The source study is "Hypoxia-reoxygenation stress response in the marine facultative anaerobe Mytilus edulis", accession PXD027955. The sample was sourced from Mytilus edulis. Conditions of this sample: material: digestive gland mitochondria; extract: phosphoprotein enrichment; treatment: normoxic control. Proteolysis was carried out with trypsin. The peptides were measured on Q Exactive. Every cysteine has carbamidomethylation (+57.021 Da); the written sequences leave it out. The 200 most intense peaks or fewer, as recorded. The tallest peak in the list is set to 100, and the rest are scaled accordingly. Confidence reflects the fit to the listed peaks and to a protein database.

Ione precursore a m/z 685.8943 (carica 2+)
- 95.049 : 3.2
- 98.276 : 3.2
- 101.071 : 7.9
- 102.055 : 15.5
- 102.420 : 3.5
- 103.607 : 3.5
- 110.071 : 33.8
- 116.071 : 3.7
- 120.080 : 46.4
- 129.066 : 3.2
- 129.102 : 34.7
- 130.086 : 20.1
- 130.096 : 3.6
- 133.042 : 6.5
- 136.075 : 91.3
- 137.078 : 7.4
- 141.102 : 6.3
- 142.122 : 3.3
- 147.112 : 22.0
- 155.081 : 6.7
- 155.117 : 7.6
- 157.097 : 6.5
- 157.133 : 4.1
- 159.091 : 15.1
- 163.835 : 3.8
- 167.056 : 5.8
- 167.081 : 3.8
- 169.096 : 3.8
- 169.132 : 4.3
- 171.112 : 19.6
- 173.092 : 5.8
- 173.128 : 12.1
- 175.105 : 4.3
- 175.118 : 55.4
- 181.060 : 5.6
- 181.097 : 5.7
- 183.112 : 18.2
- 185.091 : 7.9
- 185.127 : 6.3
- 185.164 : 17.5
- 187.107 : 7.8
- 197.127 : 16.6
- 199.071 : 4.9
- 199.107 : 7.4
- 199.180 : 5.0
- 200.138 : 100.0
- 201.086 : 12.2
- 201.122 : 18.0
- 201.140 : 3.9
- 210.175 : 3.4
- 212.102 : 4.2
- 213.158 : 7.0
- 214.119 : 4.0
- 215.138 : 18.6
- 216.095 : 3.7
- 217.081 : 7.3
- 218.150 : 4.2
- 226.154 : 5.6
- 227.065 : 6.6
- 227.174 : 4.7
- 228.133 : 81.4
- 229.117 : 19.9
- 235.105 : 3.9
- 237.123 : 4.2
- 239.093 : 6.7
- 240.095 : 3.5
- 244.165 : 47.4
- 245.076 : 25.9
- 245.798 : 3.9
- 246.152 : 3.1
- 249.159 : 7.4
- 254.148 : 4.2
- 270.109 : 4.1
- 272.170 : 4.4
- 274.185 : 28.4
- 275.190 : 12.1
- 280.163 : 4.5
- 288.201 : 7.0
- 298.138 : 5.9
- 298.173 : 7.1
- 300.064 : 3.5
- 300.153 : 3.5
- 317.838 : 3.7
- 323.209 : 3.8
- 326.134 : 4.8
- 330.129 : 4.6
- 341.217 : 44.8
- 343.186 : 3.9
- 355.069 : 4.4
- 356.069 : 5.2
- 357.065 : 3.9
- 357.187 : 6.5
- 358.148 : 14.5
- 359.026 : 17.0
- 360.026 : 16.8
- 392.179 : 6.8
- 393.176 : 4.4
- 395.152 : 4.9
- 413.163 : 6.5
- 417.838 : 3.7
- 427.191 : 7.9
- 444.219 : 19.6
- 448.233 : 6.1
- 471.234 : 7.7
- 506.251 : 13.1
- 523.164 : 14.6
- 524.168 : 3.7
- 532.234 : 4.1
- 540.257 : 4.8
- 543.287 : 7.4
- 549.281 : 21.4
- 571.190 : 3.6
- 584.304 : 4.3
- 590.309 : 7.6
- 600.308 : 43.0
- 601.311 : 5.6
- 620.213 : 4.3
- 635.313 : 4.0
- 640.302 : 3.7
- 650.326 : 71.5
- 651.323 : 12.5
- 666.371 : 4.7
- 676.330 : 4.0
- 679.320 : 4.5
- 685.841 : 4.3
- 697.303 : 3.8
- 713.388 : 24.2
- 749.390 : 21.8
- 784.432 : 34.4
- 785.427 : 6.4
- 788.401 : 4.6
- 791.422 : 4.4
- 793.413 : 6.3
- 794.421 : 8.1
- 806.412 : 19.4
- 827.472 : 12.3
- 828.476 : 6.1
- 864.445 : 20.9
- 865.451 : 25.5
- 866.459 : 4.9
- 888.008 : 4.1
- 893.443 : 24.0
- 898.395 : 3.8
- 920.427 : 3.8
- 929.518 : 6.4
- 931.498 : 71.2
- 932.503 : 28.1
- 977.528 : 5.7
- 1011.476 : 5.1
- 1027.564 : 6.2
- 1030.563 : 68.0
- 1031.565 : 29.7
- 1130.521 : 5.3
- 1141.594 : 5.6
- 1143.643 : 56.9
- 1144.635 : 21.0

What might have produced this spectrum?
- NIIVFAIGVGPDR (prob. 0.99)

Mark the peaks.
120.08  imm(F)
175.12  y1
200.14  a2
201.14  a2 M+1
214.12  internal-GVG
228.13  b2
254.15  internal-VGP
270.11  internal-GPD
323.21  b3-H2O
341.22  b3
427.19  y4-NH3
444.22  y4
543.29  y5
600.31  y6
601.31  y6 M+1
713.39  y7
784.43  y8
931.50  y9
932.50  y9 M+1
1030.56  y10
1031.57  y10 M+1
1143.64  y11

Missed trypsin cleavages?
The peptide contains none.

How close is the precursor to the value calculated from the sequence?
The m/z should be 685.8932 in theory, so the error is +1.6 ppm.

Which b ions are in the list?
b2 and b3.

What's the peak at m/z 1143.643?
m/z 1143.643 represents y11, namely the last 11 residues (IVFAIGVGPDR), charge 1+.